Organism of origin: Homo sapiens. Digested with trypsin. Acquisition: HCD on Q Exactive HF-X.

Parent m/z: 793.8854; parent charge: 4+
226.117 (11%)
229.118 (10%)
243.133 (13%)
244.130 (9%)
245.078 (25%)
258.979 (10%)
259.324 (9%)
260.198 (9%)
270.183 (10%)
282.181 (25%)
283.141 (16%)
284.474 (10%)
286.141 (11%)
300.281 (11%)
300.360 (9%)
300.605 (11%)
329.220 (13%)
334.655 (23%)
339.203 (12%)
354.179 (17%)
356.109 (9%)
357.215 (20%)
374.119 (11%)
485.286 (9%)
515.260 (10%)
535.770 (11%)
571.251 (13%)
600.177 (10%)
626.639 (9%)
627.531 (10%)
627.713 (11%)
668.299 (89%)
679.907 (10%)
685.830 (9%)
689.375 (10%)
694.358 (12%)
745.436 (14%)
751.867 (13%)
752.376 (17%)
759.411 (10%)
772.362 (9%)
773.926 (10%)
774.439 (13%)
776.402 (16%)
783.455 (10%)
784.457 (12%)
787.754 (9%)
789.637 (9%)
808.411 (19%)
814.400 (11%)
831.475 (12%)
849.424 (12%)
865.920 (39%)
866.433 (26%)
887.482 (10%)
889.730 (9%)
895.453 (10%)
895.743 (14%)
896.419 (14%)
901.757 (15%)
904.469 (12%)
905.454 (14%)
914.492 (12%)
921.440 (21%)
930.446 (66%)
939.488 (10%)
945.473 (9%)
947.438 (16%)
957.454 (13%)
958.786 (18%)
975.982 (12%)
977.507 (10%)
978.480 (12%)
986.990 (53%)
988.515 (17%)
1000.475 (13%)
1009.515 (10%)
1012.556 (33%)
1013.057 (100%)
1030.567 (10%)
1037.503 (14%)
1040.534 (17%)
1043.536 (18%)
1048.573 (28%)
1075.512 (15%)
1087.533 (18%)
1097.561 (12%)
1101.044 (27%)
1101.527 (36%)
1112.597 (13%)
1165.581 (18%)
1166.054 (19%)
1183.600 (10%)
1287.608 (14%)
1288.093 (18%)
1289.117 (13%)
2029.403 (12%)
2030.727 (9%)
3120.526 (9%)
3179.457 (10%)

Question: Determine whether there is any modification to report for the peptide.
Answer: None to report.

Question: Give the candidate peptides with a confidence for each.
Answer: LSVGLEDEEDLLEDLDQALKAAHPPSGSHS
Match probability: 99%

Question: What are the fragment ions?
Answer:
226.12: SVG-H2O internal
244.13: SVG internal
270.18: VGL internal
282.18: b3-H2O+
329.22: a4+
334.66: y7++
339.20: b4-H2O+
356.11: EDE-H2O internal
357.22: b4+
374.12: EDE internal
571.25: y6+
668.30: y7+
694.36: y14++
751.87: y15++
789.64: precursor-NH3++++
808.41: y16++
865.92: y17++
901.76: y25+++
921.44: y18-H2O++
930.45: y18++
947.44: y10+
978.48: y19-NH3++
986.99: y19++
1043.54: y20++
1075.51: y11+
1101.04: y21++
1165.58: y22++
1287.61: y24++

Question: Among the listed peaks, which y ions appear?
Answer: y6, y7, y10, y11, y14, y15, y16, y17, y18, y19, y20, y21, y22, y24 and y25.